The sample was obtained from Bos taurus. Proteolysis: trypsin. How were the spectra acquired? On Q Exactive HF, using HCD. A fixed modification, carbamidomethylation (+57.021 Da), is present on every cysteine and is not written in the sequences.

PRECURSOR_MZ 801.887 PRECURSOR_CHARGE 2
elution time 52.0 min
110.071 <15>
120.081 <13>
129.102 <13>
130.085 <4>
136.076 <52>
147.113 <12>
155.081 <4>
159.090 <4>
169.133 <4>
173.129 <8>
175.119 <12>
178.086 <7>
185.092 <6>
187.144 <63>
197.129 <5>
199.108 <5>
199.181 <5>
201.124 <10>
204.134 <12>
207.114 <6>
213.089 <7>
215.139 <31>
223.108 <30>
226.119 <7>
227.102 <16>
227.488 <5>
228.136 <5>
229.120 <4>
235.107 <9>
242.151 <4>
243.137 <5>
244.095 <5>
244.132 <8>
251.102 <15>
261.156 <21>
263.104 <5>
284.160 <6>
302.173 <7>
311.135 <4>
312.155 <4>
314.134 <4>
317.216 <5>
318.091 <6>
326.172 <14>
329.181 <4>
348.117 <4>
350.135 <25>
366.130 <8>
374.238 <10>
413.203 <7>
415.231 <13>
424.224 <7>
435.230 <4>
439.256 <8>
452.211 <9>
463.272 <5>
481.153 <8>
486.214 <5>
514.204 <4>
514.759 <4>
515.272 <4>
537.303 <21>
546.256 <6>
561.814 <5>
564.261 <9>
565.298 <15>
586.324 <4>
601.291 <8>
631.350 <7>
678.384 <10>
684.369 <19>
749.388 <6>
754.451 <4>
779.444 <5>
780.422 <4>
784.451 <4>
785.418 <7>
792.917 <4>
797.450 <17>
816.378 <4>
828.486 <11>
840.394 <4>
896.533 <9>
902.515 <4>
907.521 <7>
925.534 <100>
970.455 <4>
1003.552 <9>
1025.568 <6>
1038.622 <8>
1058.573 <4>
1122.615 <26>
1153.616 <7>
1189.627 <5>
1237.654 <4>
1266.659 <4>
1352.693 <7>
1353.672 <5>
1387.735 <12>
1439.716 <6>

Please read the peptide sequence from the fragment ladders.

The neutral mass calculated from the precursor m/z 801.887 and charge 2+ is 1601.759 Da.

We read the y series from the C-terminus, starting from water plus a proton (19.018):
y1 147.113: +128.095 = K
y2 261.156: +114.043 = N
y3 374.238: +113.082 = L/I
y4 537.303: +163.065 = Y
y5 684.369: +147.066 = F
y6 797.450: +113.081 = L/I
y7 896.533: +99.083 = V
y8 1025.568: +129.035 = E
y9 1122.615: +97.047 = P
y10 1237.654: +115.039 = D
y11 1352.693: +115.039 = D
y12 1439.716: +87.023 = S
From the last y ion up to MH+: 163.05 = Y

b series, reading in from the N-terminus, initial value a proton (1.007):
b2 251.102: +250.095 = a gap that may be S + Y (this step gives no order)
b3 366.130: +115.028 = D
b4 481.153: +115.023 = D

The matching peptide is YSDDPEVLFYLNK; 1601.761 Da is its calculated mass. The masses do not tell L from I, so that choice is not read from the ladders.

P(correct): 0.99
Ions assigned: 120.081 [imm F] | 129.102 [y_1-H2O] | 130.085 [y_1-NH3] | 136.076 [imm Y] | 147.113 [y_1] | 223.108 [a_2] | 244.132 [y_2-NH3] | 251.102 [b_2] | 261.156 [y_2] | 318.091 [int SDD] | 326.172 [int PEV] | 348.117 [b_3-H2O] | 366.130 [b_3] | 374.238 [y_3] | 424.224 [int LFY] | 439.256 [int PEVL] | 481.153 [b_4] | 537.303 [y_4] | 561.814 [y_9²⁺] | 586.324 [int PEVLF] | 684.369 [y_5] | 749.388 [int PEVLFY] | 780.422 [y_6-NH3] | 797.450 [y_6] | 896.533 [y_7] | 1025.568 [y_8] | 1122.615 [y_9] | 1237.654 [y_10] | 1352.693 [y_11] | 1439.716 [y_12]